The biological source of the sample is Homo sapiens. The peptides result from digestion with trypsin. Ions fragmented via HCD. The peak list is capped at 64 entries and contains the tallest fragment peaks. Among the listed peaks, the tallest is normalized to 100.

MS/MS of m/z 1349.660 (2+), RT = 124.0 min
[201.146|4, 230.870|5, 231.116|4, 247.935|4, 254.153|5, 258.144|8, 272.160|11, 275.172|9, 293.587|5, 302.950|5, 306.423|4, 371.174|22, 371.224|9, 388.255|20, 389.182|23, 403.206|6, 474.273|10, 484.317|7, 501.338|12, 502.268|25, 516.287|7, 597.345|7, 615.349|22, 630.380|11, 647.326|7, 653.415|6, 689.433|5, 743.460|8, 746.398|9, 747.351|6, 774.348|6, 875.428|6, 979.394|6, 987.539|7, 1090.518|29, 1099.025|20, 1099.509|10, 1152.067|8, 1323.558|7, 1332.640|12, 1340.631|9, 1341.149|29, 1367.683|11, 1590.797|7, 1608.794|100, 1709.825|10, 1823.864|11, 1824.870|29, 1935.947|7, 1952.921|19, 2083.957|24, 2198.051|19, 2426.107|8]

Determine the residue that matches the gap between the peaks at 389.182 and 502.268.
For a gap of 113.086, the match is leucine or isoleucine (L/I), with residue mass 113.084.

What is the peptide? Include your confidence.
VMSAILMENTPGSENHEDIELLQK (0.99)

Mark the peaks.
231.116: b2
258.144: y2-17
272.160: int SAI
275.172: y2
371.174: b4-18
371.224: y3-17
388.255: y3
389.182: b4
474.273: a5
484.317: y4-17
501.338: y4
502.268: b5
597.345: b6-18
615.349: b6
630.380: y5
743.460: y6
746.398: b7
747.351: y13-18(2+)
875.428: b8
987.539: y8
1090.518: b10
1099.025: y19(2+)
1099.509: b20(2+)
1340.631: prec-18(2+)
1341.149: prec-17(2+)
1367.683: y11
1590.797: y14-18
1608.794: y14
1709.825: y15
1823.864: y16
1952.921: y17
2083.957: y18

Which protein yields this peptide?
TOM1-like protein 1 (TOM1L1, O75674), residues 218 to 241.

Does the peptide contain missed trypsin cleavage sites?
No missed sites.

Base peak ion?
The m/z 1608.794 peak is y14, meaning the last 14 residues (PGSENHEDIELLQK), charge 1+.

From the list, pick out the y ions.
y2, y3, y4, y5, y6, y8, y11, y14, y15, y16, y17, y18 and y19.